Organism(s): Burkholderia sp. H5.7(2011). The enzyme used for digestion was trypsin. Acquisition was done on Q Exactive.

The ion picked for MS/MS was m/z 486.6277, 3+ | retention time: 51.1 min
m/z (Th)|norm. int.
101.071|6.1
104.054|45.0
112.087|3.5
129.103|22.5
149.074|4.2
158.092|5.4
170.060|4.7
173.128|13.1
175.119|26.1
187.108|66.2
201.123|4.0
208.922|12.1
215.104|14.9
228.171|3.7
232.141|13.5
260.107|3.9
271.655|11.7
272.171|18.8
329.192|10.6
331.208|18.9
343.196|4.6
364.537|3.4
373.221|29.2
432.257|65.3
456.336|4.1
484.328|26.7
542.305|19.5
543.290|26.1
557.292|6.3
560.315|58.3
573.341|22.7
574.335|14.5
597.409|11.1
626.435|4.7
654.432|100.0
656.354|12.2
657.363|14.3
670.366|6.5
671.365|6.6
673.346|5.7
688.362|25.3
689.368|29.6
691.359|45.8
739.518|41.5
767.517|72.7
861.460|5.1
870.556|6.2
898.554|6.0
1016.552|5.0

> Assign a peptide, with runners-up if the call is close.
- RLTLLGLMQTVGR (99%)

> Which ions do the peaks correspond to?
175.119  y1
232.141  y2
331.208  y3
432.257  y4
560.315  y5
691.359  y6
861.460  y8
484.328  b4
597.409  b5
654.432  b6
767.517  b7
898.554  b8
158.092  y1-NH3
542.305  y5-H2O
543.290  y5-NH3
271.655  y5-H2O++
673.346  y6-H2O
626.435  a6
739.518  a7
870.556  a8
173.128  internal-TV-CO
201.123  internal-TV
260.107  internal-MQ
101.071  Imm-Q
104.054  Imm-M
112.087  Imm-R-NH3

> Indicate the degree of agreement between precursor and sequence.
m/z calculated: 486.6255. Resulting error: +4.4 ppm.